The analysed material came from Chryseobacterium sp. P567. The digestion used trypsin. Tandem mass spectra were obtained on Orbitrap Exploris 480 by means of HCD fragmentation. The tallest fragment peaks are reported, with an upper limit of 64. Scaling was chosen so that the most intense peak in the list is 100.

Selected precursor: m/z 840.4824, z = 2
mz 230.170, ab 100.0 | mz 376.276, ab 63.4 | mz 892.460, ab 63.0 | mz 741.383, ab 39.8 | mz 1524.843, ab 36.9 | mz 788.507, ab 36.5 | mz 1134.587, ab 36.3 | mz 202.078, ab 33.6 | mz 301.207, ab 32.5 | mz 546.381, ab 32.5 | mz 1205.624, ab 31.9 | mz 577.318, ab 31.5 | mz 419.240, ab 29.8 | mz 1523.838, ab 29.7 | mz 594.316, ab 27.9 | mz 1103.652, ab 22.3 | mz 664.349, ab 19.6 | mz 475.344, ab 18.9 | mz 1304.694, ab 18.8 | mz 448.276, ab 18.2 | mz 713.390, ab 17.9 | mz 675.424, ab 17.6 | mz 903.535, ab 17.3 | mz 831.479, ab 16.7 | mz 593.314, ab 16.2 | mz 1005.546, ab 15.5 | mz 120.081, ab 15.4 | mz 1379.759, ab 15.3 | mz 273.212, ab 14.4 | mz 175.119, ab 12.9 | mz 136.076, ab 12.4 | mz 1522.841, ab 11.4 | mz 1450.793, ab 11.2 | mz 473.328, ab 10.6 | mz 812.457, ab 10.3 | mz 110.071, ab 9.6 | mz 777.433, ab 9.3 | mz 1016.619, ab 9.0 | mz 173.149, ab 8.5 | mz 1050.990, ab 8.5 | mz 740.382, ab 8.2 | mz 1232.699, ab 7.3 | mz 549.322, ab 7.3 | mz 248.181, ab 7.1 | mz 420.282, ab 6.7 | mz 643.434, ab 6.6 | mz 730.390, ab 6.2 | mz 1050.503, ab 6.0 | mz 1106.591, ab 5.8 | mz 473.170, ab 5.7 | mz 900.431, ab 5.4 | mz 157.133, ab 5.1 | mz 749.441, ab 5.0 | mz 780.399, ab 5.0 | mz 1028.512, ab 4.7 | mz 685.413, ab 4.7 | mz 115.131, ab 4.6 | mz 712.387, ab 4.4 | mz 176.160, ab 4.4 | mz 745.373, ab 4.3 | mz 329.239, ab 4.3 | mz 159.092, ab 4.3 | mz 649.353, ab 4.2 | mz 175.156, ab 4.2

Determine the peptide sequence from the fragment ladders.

With m/z 840.4824 and charge 2+, the precursor has a neutral mass of 1678.950 Da.

y fragments, read from the C-terminus, starting with one water and one proton (19.018):
y1 376.276: +357.258 = K(+229.16)
y2 475.344: +99.068 = V
y3 546.381: +71.037 = A
y4 675.424: +129.043 = E
y5 788.507: +113.083 = L/I
y6 903.535: +115.028 = D
y7 1016.619: +113.084 = L/I
y8 1103.652: +87.033 = S
y9 1232.699: +129.047 = E
y10 1379.759: +147.060 = F
From the end of the y ladder to the whole peptide (MH+): 300.20 = A with the terminal +229.16

The b-ion series, read from the N-terminus, with a start of 1.007 (one proton):
b1 301.207: +300.200 = A with the terminal +229.16
b2 448.276: +147.069 = F
b3 577.318: +129.042 = E
b4 664.349: +87.031 = S
b5 777.433: +113.084 = L/I
b6 892.460: +115.027 = D
b7 1005.546: +113.086 = L/I
b8 1134.587: +129.041 = E
b9 1205.624: +71.037 = A
b10 1304.694: +99.070 = V
Gap from the last b ion to MH+ - H2O: 357.25 = K(+229.16)

The spectrum is assigned to [+229.1629]-AFESLDLEAVK[+229.1629], calculated mass 1678.955 Da. Note that the steps do not separate L from I.

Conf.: very strong
Annotation: 230.170 (cleaved tag) | 376.276 (y1) | 892.460 (b6) | 788.507 (y5) | 1134.587 (b8) | 301.207 (b1) | 546.381 (y3) | 1205.624 (b9) | 577.318 (b3) | 1103.652 (y8) | 664.349 (b4) | 475.344 (y2) | 1304.694 (b10) | 448.276 (b2) | 675.424 (y4) | 903.535 (y6) | 831.479 (parent-18^2) | 1005.546 (b7) | 120.081 (imm F) | 1379.759 (y10) | 273.212 (a1) | 777.433 (b5) | 1016.619 (y7) | 1232.699 (y9) | 549.322 (a3) | 420.282 (a2) | 1106.591 (a8) | 749.441 (a5)